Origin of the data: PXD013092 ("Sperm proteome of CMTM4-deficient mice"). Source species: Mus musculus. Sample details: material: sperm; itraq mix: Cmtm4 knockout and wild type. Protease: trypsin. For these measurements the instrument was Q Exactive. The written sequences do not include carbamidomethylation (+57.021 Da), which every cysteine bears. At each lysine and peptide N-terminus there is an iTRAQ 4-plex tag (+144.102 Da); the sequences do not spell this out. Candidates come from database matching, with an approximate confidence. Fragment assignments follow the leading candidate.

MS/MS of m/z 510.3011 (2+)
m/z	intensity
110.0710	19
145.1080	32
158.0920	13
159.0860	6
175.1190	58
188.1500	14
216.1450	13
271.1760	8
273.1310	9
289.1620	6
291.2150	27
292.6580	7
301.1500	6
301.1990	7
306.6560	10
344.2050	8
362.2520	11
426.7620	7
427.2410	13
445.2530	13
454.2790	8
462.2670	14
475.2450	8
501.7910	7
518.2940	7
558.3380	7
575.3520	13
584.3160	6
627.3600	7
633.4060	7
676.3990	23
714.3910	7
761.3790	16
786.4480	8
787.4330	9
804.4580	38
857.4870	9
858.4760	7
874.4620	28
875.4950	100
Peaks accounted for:
y1 +R: 175.1190
y4 +SSL: 462.2670
y5 +I: 575.3520
y6 +T: 676.3990
y7 +Q: 804.4580
b1 +A: 216.1450
b2 +Q: 344.2050
b3 +T: 445.2530
b4 +I: 558.3380
y1-NH3: 158.0920
y2-NH3: 271.1760
y7-H2O: 786.4480
y7-NH3: 787.4330
b3-H2O: 427.2410
b5-H2O: 627.3600
b6-H2O: 714.3910
a1: 188.1500
parent-NH3²⁺: 501.7910
intact tag: 145.1080
Proposed peptide: AQTISSLR
Chance of being right: 0.99
Mods: only the fixed ones | Formula: C40[13C]3H78N13[15N]O14 | Calculated mass: 1018.5893 Da | Backbone bonds with an ion: 5 of 7 | Source protein: Collagen alpha-5(VI) chain (Col6a5, A6H584) | Position in protein: 315-322 | Species: Mus musculus | Precursor neutral mass: 1018.588 Da